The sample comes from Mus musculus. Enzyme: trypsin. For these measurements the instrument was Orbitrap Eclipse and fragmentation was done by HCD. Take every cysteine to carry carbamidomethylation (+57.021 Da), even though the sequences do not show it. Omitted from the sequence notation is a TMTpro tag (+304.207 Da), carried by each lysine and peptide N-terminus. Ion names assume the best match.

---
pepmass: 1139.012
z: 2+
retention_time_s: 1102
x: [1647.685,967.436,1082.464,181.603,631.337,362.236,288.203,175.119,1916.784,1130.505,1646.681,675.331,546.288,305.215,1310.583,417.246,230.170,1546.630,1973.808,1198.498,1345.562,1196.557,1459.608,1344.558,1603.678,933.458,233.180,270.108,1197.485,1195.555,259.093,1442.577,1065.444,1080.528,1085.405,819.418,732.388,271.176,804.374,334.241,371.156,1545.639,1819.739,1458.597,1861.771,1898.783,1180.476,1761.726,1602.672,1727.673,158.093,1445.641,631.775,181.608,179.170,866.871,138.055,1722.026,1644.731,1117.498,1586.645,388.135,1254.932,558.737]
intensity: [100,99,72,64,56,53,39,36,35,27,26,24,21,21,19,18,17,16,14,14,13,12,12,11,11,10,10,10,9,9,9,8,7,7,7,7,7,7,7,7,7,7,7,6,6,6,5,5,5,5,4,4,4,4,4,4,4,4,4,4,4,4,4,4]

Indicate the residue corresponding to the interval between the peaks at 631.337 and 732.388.
It works out to 101.051, which fits threonine (T) (residue mass 101.048).

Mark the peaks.
158.093: y1-NH3 | 175.119: y1 | 259.093: internal-EE | 270.108: internal-PGD | 271.176: y2-NH3 | 288.203: y2 | 305.215: whole tag | 334.241: a1 | 362.236: b1 | 371.156: internal-PGDT | 388.135: internal-EEE | 417.246: y3 | 546.288: y4 | 631.337: b4 | 675.331: y5 | 732.388: b5 | 804.374: y6 | 819.418: b6 | 933.458: b7 | 967.436: y7 | 1065.444: y8-NH3 | 1080.528: b8 | 1082.464: y8 | 1130.505: prec-NH3(2+) | 1195.555: b9 | 1196.557: b9 13C | 1197.485: y9 | 1198.498: y9 13C | 1310.583: b10 | 1344.558: y10 | 1345.562: y10 13C | 1458.597: y11 | 1545.639: y12 | 1646.681: y13

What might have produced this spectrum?
GPGDTSNFDDYEEEEIR
Confidence: 99%

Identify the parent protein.
cAMP-dependent protein kinase catalytic subunit alpha (Prkaca, P05132), residues 321 to 337.